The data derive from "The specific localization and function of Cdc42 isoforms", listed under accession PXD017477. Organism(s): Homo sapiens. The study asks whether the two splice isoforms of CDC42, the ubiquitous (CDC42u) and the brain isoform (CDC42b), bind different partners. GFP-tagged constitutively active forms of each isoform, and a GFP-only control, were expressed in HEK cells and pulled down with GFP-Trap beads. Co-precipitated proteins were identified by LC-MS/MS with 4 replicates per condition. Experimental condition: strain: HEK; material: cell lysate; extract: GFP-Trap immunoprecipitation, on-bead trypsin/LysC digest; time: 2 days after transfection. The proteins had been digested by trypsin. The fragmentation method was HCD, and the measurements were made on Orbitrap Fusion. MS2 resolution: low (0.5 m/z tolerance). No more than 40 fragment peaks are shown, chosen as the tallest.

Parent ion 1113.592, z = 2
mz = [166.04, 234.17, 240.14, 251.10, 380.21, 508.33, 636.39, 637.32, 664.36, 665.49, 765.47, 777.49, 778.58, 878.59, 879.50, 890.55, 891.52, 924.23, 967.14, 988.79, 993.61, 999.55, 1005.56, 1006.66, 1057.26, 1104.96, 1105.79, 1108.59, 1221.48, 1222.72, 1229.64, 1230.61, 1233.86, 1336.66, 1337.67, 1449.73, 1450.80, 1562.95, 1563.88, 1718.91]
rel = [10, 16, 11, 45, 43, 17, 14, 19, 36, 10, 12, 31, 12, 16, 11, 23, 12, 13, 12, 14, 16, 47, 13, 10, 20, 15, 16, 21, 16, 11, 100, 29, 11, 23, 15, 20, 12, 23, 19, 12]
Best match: LHEKGVLLDIDDLQTNQFK
Chance of being right: 99%
Alternative assignments: none close
Chemical formula: C99H160N26O32
Cleavages seen: 14 of 18
Organism: Homo sapiens
Fragment assignments:
y5 637.32
y6 +Q 765.47
y7 +L 878.59
y8 +D 993.61
y9 +D 1108.59
y11 +DI 1336.66
y12 +L 1449.73
y13 +L 1562.95
y15 +GV 1718.91
y16²⁺ +K 924.23
y17²⁺ +E 988.79
y18²⁺ +H 1057.26
b2 +LH 251.10
b3 +E 380.21
b4 +K 508.33
b6 +GV 664.36
b7 +L 777.49
b8 +L 890.55
b9 +D 1005.56
b17²⁺ 967.14
b2-NH3 234.17
a6 636.39
b6 M+1 665.49
b7 M+1 778.58
y7 M+1 879.50
b8 M+1 891.52
b9 M+1 1006.66
y11 M+1 1337.67
y12 M+1 1450.80
y13 M+1 1563.88